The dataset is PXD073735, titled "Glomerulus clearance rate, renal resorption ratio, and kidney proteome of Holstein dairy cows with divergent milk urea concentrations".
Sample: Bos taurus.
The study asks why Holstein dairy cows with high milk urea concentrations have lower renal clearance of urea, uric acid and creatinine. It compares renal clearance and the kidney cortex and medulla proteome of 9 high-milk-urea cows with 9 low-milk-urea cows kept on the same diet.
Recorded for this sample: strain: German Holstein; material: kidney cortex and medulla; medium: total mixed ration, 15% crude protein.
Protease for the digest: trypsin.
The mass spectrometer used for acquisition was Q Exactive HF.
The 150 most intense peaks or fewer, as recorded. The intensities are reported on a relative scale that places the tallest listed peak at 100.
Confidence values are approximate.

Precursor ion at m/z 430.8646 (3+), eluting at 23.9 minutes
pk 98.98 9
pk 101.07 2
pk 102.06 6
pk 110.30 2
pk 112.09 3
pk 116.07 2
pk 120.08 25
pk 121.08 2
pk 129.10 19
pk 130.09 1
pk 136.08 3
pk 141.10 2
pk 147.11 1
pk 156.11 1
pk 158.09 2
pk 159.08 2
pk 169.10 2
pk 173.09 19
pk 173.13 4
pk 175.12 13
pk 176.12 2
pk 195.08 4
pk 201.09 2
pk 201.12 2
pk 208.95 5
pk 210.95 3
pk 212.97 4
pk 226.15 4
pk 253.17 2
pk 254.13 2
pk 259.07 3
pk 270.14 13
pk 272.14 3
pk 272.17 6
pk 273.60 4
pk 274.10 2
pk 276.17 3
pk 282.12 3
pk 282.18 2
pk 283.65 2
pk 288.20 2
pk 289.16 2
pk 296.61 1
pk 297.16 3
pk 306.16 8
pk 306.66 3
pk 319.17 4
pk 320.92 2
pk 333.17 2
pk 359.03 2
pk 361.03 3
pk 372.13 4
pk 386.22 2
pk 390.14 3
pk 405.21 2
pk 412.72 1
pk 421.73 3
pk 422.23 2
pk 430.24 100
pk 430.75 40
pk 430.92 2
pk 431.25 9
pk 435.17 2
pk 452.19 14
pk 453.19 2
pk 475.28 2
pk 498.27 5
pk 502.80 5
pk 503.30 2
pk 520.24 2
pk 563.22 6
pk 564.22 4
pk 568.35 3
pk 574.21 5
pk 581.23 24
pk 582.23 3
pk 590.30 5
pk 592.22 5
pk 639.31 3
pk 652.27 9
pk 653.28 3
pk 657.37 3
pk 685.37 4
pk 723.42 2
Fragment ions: {"102.06": "immonium E", "112.09": "immonium R-NH3", "120.08": "immonium F", "121.08": "immonium F isotope", "158.09": "y1-NH3", "175.12": "y1", "176.12": "y1 isotope", "272.14": "y2-NH3", "276.17": "b2", "289.16": "y2", "405.21": "b3", "435.17": "y3-NH3", "452.19": "y3", "453.19": "y3 isotope", "563.22": "y4-H2O", "581.23": "y4", "582.23": "y4 isotope", "639.31": "b5", "652.27": "y5", "653.28": "y5 isotope"}
Top candidate: FKESFAEM(+31.99)NR
Probability correct: 0.90
Modifications: dioxidation on M8
Formula: C55H83N15O19S
Precursor error: +0.7 ppm
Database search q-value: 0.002
Protein match: Cytochrome c oxidase subunit 4 isoform 1, mitochondrial (COX4I1, P00423)
Protein positions: 86-95
Neutral mass: 1289.572 Da